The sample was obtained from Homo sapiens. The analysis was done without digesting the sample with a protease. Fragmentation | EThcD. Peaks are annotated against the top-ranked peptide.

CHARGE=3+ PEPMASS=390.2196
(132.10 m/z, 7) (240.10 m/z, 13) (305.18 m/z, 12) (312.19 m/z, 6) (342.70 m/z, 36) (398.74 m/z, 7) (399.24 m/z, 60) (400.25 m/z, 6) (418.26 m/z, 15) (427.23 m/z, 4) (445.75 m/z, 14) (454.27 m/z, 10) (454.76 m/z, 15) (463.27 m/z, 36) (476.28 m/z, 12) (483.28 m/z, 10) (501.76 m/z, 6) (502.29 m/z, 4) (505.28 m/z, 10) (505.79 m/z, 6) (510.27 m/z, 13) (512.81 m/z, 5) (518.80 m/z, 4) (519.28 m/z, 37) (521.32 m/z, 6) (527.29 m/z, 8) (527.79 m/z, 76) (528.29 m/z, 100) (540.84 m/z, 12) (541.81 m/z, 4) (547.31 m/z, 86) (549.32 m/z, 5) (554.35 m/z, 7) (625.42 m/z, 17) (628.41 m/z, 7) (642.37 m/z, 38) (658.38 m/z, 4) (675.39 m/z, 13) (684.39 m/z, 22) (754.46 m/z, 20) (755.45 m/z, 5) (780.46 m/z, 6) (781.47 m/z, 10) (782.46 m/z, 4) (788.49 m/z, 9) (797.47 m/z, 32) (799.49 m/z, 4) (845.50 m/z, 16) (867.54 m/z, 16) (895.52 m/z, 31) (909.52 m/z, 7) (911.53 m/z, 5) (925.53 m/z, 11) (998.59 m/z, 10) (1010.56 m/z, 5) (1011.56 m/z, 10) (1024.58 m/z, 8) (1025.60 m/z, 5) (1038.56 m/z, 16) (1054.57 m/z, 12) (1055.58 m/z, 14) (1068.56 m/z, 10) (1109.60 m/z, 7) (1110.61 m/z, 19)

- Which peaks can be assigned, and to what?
  528.29: c4+; 527.79: c8++; 399.24: c6++; 642.37: z5+; 519.28: b8++; 342.70: c5++; 463.27: c7++; 797.47: c6+; 895.52: z7+; 684.39: c5+; 454.76: b7++; 1055.58: c8+ M+1; 445.75: b7-H2O++; 510.27: b8-H2O++; 240.10: b2-H2O+; 1054.57: c8+; 925.53: c7+; 1024.58: z8+H+; 527.29: c4-H+; 132.10: y1+; 911.53: y7+; 755.45: y6+; 658.38: y5+; 502.29: y4+

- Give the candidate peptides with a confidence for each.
  EQRPRIQEL
Certainty: 0.99

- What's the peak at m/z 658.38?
  The annotation at m/z 658.38 is y5+, which stands for the last 5 residues (RIQEL), charge 1+.

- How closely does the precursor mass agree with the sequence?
  Error in ppm: +0.8 (calculated m/z 390.2193).

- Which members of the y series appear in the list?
  y1, y4, y5, y6 and y7.

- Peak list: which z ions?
  z5 and z7.